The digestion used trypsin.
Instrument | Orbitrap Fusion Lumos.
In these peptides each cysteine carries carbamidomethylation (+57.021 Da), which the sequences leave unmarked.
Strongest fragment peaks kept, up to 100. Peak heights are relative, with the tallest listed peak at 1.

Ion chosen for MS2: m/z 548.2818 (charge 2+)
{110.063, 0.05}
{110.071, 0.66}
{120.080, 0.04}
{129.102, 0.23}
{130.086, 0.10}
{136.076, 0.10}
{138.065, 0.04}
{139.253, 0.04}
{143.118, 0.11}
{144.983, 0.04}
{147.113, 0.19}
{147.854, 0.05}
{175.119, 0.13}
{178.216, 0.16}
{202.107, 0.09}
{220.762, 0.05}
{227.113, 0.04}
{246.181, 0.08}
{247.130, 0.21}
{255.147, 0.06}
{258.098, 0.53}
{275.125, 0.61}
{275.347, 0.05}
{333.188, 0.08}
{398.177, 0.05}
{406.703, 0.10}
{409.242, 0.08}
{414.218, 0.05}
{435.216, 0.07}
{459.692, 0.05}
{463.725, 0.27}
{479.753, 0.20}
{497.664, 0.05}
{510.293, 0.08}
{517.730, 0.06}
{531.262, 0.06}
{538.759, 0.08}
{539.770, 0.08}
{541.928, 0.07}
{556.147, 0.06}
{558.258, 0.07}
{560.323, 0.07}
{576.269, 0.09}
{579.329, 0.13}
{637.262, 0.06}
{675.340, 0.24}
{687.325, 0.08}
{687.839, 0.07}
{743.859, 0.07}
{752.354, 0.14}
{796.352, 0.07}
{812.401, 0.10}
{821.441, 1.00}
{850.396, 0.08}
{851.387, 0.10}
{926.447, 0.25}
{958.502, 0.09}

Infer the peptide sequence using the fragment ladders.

The neutral mass calculated from the precursor m/z 548.2818 and charge 2+ is 1094.549 Da.

Reading the y ions from the C-terminus, with water plus a proton (19.018) as the start:
y1 147.113: +128.095 = K
y2 246.181: +99.068 = V
y3 409.242: +163.061 = Y
y4 510.293: +101.051 = T
y? 821.441: +311.148 = a gap, left open
y? 958.502: +137.061 = H
Spacing between the final y ion and MH+: 137.05 = H

The b series is read from the N-terminus and starts from a proton (1.007):
b2 275.125: +274.118 = perhaps H + H
b? 687.325: +412.200 = a gap, left open
Subtracting water and the last b ion from MH+: 390.22 = a gap, left open

So far the sequence reads HH<311.148>TYVK, with masses in place of the unread parts.

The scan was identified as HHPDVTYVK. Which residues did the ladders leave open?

PDV accounts for the 311.148 gap (calc. 311.148).
Whole peptide: calculated 1094.551 Da, measured 1094.549.

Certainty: 0.99
Assigned peaks: y7 821.441, Imm-H 110.071, b2 275.125, y1-H2O 129.102, a2 247.130, y8^2 479.753, y1 147.113, Imm-Y 136.076, y1-NH3 130.086, y8 958.502, PDVTY internal 576.269, p-NH3^2 539.770, y4 510.293, b6 687.325, y2 246.181, y3 409.242